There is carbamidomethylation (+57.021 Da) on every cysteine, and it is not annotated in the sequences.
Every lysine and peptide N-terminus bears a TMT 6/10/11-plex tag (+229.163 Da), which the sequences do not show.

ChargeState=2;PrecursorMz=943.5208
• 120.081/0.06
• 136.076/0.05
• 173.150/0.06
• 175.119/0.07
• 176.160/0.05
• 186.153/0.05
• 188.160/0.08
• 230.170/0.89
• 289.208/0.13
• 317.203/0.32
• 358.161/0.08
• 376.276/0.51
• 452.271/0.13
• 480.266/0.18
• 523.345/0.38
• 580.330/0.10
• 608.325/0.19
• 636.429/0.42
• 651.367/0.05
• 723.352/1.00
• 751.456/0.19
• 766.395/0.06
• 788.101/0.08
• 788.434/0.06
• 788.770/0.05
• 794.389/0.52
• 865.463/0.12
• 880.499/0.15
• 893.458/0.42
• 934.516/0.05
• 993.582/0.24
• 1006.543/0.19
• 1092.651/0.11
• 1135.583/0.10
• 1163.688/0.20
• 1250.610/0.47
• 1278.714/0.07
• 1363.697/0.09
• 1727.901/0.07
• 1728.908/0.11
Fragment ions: 376.276 y1 | 523.345 y2 | 636.429 y3 | 751.456 y4 | 880.499 y5 | 993.582 y6 | 1092.651 y7 | 1163.688 y8 | 1278.714 y9 | 317.203 b1 | 480.266 b2 | 608.325 b3 | 723.352 b4 | 794.389 b5 | 893.458 b6 | 1006.543 b7 | 1135.583 b8 | 1250.610 b9 | 1363.697 b10 | 289.208 a1 | 452.271 a2 | 580.330 a3 | 766.395 a5 | 865.463 a6 | 934.516 parent-H2O++ | 358.161 internal LED | 120.081 imm(F) | 136.076 imm(Y) | 230.170 whole tag
Shortlist: {"SYQDAVLEDIFK": "very high, 99%"}
PTMs: only the fixed ones; Molecular formula: C81[13C]8H138N16[15N]2O26; Calculated monoisotopic mass: 1885.0239 Da; Precursor error: +1.7 ppm; Explained intensity: 91%; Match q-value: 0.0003; Precursor neutral mass: 1885.027 Da; Residues the ladder does not order: none

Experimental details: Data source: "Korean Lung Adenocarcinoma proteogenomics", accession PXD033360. Biological source: Homo sapiens. Sample details: material: lung tissue; clinical group: never-smoker lung adenocarcinoma without EGFR or ALK alteration; extract: tryptic peptides, high-pH reversed-phase fraction, global proteome; fraction: 11. The peptides result from digestion with trypsin. The instrument in this experiment was Q Exactive; ions were fragmented by HCD.